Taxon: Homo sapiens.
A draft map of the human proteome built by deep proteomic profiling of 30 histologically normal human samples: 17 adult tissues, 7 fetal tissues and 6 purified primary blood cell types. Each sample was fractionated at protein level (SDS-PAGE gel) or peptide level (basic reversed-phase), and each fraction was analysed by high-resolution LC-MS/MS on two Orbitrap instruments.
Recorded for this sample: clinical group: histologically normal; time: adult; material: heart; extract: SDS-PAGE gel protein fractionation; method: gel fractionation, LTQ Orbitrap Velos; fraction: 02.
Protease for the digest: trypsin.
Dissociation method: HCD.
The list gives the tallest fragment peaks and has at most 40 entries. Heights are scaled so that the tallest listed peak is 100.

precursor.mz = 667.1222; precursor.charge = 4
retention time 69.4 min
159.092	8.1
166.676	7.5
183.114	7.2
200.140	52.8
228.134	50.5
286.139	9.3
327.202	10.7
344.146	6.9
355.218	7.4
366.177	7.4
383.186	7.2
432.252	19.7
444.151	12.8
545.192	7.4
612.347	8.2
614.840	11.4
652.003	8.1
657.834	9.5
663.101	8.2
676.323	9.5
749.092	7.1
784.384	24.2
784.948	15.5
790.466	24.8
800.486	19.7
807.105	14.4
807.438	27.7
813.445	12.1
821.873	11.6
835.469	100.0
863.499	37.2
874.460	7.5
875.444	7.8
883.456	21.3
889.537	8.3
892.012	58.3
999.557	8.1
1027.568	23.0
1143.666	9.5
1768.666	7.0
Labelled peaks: 200.140 a2+ | 228.134 b2+ | 286.139 internal VGE | 327.202 b3+ | 355.218 y7++ | 366.177 internal HDI | 432.252 y9++ | 612.347 b6+ | 614.840 y12++ | 784.384 b8+ | 784.948 y15++ | 813.445 y24+++ | 835.469 y16++ | 863.499 y9+ | 883.456 b9+ | 892.012 y17++ | 1027.568 b20++
Candidate: NIVGEVGDVITIQVHDIPGPPTGPIK
Reliability: probable
Next best: none close
PTMs: none; Precursor mass error: +4.1 ppm; Source protein: Titin (TTN, Q8WZ42); Position in protein: 22069-22094; Organism: Homo sapiens; Residues the ladder does not order: N1-I2, G4-V6, G7-D8, I12-V14, H15-I17, P18-G19, P21-K26